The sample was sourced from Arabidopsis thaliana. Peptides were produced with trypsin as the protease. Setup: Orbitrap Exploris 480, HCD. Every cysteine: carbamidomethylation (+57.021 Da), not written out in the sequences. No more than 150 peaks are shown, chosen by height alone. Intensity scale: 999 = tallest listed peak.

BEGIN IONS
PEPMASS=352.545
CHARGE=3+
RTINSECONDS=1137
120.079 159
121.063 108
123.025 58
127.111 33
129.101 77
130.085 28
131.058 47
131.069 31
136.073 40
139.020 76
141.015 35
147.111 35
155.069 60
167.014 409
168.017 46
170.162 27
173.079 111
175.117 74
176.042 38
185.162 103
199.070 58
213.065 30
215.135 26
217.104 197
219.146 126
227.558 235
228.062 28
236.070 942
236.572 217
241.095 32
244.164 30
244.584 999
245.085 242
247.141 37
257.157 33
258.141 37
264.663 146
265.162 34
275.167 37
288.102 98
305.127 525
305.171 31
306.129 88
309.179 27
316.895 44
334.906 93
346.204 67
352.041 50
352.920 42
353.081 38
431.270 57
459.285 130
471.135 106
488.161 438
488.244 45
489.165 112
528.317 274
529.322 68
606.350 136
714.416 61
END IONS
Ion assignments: 175.117 (y1); 185.162 (a2); 264.663 (y5++); 265.162 (y5++ isotope); 431.270 (y4); 528.317 (y5); 529.322 (y5 isotope); 714.416 (y7)
What it could be:
1) VLESVPGAKR - 90%
Modified residues: none
Formula: C46H82N14O14
Calculated monoisotopic mass: 1054.6135 Da
Explained intensity: 11%
Bond coverage: 4 of 9
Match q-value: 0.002